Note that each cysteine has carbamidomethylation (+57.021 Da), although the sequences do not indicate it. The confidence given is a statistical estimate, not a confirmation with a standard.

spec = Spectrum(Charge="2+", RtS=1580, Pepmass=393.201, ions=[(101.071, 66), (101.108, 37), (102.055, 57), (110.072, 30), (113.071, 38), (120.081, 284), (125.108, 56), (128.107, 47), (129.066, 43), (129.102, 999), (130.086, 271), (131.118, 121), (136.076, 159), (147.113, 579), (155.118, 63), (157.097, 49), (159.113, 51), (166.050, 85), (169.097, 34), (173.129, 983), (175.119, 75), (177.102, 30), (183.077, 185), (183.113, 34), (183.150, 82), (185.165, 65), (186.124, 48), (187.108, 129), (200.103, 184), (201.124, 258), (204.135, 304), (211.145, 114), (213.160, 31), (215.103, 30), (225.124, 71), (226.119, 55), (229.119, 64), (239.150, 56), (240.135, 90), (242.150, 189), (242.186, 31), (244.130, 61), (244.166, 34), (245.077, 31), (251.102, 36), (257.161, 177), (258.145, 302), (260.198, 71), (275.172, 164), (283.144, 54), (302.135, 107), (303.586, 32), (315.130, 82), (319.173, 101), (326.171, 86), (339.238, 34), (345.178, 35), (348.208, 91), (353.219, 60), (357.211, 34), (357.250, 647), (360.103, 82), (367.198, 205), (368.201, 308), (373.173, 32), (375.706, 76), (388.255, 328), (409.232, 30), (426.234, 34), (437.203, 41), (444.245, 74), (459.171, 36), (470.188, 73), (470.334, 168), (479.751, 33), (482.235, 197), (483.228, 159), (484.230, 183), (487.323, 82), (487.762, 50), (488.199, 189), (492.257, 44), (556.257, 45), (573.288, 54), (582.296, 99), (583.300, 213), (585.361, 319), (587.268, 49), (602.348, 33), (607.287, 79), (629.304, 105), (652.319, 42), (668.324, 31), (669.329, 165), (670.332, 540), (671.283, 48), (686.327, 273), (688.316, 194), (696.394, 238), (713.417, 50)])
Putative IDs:
* VGFYGSR (almost certain, 99%)
Intensity explained: 17% | Bonds covered: 5 of 6 | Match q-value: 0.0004 | Protein's organism: Mus musculus | Observed mass: 784.387 Da
Annotated peaks: 120.081 immonium F; 129.102 a2; 136.076 immonium Y; 157.097 b2; 175.119 y1; 319.173 y3; 482.235 y4; 629.304 y5; 668.324 y6-H2O; 686.327 y6
Another precursor seems to contribute: SLKDEDVLQK/3 at m/z 392.22, with 147.113 y1; 201.124 b2; 275.172 y2; 388.255 y3; 444.245 b4; 487.323 y4; 573.288 b5; 602.348 y5; 688.316 b6

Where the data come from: This sample is of Mus musculus origin. Experimental condition: strain: T. gondii ME49 expressing GFP and luciferase; material: bone marrow-derived dendritic cells; treatment: Toxoplasma gondii infection; time: 2 h post-infection. The digest was prepared with trypsin. The peptide ions were fragmented by HCD; the mass spectrometer was Q Exactive HF.